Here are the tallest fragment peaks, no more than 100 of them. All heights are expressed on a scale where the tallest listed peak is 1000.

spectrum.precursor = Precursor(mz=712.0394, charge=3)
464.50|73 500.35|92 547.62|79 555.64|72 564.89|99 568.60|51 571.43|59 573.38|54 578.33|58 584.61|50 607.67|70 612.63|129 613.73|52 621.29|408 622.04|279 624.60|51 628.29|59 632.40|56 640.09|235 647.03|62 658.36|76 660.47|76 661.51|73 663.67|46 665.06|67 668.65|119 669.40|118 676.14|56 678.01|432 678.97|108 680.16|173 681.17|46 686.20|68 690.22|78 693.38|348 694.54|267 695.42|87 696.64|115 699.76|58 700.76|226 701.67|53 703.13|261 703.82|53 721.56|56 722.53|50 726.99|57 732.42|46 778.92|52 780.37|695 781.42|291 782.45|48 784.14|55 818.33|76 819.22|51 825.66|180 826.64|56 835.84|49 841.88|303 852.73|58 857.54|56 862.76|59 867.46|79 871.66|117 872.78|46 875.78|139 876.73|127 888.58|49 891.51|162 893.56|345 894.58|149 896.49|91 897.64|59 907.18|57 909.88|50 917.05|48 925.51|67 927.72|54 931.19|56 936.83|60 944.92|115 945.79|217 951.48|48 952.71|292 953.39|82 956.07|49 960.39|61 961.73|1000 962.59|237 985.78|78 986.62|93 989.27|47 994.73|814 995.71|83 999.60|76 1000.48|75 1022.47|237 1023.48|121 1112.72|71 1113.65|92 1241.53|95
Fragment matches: 578.33 y5; 693.38 y6; 780.37 y7; 893.56 y8; 1022.47 y9; 825.66 y15++; 961.73 y18++; 999.60 b10; 500.35 b10++; 1112.72 b11; 1241.53 b12; 621.29 b12++; 678.01 b13++; 871.66 b17++; 944.92 b18++; 994.73 b19++; 781.42 y7 13C; 894.58 y8 13C; 1023.48 y9 13C
Peptide matches:
- VIGNTGDKVDIELSDNAFVK	0.99
Mods: none; Formula: C93H152N24O33; Calculated monoisotopic mass: 2133.0954 Da; Precursor mass error: +0.5 ppm; Intensity explained: 43%; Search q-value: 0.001; Measured neutral mass: 2133.096 Da

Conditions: Species listed for the study: Bathymodiolus thermophilus and Bathymodiolus azoricus. Conditions of this sample: material: gill tissue. The digest was prepared with trypsin. Fragment m/z values are accurate only to about 0.5.